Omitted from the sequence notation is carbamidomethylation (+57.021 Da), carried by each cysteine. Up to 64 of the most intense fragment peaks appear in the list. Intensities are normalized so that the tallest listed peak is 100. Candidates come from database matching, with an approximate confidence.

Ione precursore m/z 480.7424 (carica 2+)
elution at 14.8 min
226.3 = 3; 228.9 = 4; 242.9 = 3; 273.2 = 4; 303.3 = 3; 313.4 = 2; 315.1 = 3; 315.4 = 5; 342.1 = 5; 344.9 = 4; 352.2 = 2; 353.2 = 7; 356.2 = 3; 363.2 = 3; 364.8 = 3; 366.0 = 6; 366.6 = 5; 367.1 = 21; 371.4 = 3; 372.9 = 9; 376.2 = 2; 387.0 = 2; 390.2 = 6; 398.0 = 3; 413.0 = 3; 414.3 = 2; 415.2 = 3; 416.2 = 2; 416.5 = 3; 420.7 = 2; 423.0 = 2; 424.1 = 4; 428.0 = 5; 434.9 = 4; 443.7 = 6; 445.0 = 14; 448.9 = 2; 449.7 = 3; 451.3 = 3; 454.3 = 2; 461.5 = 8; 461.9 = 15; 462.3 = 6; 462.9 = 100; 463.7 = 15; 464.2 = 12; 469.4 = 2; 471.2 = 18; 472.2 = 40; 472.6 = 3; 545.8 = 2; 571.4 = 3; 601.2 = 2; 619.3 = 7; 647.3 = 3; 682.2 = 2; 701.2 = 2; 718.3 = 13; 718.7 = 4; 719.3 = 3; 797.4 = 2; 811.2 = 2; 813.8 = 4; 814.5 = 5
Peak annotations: {"390.2": "y3 +KDK", "619.3": "y5 +ND", "718.3": "y6 +V", "342.1": "b3 +NQV", "814.5": "b7", "601.2": "y5-H2O", "797.4": "b7-NH3"}
Possible identities:
1) NQVNDKDK: confident
PTMs: none
Monoisotopic mass: 959.4672 Da
Error: +3.1 ppm
Intensity explained: 9%
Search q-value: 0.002
Observed mass: 959.470 Da

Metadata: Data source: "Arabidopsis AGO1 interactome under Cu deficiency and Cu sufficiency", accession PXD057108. The sample under study is from Arabidopsis thaliana. The study searches for proteins interacting with ARGONAUTE 1 (AGO1) in Arabidopsis seedlings grown under copper deficiency or copper sufficiency. Twin-Strep-tagged AGO1 complexes from independent transgenic lines were affinity purified and identified by tandem MS, with a TST-GFP line as a control for nonspecific binding. Conditions of this sample: strain: Col-0; material: seedlings; time: 12 days growth; extract: Strep-Tactin affinity purification of TST-AGO1 complexes. Proteolysis: trypsin. Spectra were acquired by CID fragmentation; the instrument was Orbitrap Fusion. Expect fragment mass errors of up to 0.5 m/z.